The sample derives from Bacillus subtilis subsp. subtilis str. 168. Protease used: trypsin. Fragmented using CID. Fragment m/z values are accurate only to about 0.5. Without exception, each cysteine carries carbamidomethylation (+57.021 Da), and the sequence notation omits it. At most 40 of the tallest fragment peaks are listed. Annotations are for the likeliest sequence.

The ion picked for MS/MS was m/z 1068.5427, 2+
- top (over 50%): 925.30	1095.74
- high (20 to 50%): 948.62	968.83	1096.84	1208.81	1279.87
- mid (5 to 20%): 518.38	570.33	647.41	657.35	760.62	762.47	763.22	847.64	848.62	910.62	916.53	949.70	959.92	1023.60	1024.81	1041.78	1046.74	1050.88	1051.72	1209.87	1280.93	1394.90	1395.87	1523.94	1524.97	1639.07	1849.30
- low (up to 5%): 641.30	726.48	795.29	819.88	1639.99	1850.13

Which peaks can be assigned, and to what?
518.38: y4, 647.41: y5, 760.62: y6, 847.64: y7, 948.62: y8, 1095.74: y9, 1208.81: y10, 1279.87: y11, 1394.90: y12, 1523.94: y13, 762.47: y13 2+, 1639.07: y14, 925.30: y16 2+, 968.83: y17 2+, 1041.78: b10, 959.92: y17-H2O 2+, 910.62: b9-H2O, 1023.60: b10-H2O, 848.62: y7 isotope, 949.70: y8 isotope, 1096.84: y9 isotope, 1209.87: y10 isotope, 1280.93: y11 isotope, 1395.87: y12 isotope, 1524.97: y13 isotope, 1639.99: y14 isotope

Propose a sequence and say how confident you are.
#1 SLSPLDEDAIFTSLEKTNR (prob. 99%)

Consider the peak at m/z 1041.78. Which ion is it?
m/z 1041.78 is identified as b10, representing the first 10 residues (SLSPLDEDAI), charge 1+.

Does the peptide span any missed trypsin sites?
Count: 1. Location: after K16.

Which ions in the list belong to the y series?
y4, y5, y6, y7, y8, y9, y10, y11, y12, y13, y14, y16 and y17.